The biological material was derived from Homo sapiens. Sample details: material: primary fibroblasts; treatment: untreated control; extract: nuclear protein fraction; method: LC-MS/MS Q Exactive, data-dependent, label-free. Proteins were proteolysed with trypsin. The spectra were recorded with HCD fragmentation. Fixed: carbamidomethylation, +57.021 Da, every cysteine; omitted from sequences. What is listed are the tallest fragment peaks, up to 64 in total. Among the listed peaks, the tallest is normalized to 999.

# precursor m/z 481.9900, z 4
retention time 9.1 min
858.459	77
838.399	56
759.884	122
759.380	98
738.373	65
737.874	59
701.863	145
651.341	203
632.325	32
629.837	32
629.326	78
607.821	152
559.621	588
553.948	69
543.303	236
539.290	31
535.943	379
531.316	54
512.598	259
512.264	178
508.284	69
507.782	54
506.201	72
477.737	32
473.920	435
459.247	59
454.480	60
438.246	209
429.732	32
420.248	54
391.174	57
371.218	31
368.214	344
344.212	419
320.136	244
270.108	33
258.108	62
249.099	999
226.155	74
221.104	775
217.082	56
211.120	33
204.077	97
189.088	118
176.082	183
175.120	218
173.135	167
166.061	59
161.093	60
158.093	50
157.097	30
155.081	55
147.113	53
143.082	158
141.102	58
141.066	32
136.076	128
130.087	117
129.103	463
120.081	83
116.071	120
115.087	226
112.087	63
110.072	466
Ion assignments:
110.072  immonium H
112.087  immonium R-NH3
115.087  internal AA-CO
120.081  immonium F
129.103  internal VG-CO
143.082  internal AA
157.097  internal VG
158.093  y(1)-NH3
161.093  internal TS-CO
175.120  y(1)
189.088  internal TS
217.082  internal DT
221.104  a(2)
249.099  b(2)
258.108  internal AAD
320.136  b(3)
368.214  y(10)+++
391.174  b(4)
429.732  y(8)-NH3++
438.246  y(8)++
473.920  y(13)+++
477.737  parent-NH3++++
506.201  b(5)
507.782  y(9)-NH3++
508.284  y(9)-NH3++ iso1
512.264  y(14)+++
512.598  y(14)+++ iso1
535.943  y(15)+++
543.303  y(10)-NH3++
559.621  y(16)+++
607.821  y(11)-NH3++
651.341  y(12)-NH3++
701.863  y(13)-NH3++
759.380  y(14)-NH3++
759.884  y(14)-NH3++ iso1
838.399  b(16)-H2O++
858.459  y(8)-NH3
Candidate: [-17.0265]-QHAADTSEARPFRGSVGR, 0.90
Mods: cyclisation to pyroglutamate on the N-terminus
Error: +0.5 ppm
Matched intensity: 78%
Bond coverage: 7 of 17
Measured neutral mass: 1923.931 Da
Residues whose order the peaks leave open: Q1-H2, T6-E8, A9-R10, P11-G17